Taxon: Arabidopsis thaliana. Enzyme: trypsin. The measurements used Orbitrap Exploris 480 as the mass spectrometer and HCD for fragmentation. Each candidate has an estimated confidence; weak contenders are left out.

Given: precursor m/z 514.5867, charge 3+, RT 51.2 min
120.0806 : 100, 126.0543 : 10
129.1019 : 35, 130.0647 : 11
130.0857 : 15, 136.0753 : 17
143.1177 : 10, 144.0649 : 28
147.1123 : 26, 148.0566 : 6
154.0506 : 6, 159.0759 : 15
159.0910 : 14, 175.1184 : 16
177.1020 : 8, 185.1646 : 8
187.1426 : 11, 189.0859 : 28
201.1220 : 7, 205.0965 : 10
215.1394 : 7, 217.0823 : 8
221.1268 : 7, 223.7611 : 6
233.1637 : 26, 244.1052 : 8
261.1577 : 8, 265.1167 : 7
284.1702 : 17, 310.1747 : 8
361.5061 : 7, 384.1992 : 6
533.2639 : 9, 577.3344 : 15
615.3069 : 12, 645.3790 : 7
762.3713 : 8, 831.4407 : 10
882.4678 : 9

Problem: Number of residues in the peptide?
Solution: The peptide is 12 residues long.

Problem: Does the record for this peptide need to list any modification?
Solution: Yes, it carries oxidation on M6.

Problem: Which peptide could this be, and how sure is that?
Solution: DTFISM(+15.99)WTFLHK (confidence 99%)

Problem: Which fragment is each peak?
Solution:
immonium F	120.0806
y1-H2O	129.1019
a2	189.0859
y1	147.1123
internal FI-CO	233.1637
y2	284.1702
y1-NH3	130.0857
immonium W	159.0910
y6	831.4407
y8 2+	533.2639
b2	217.0823
internal FI	261.1577
y5	645.3790
internal IS	201.1220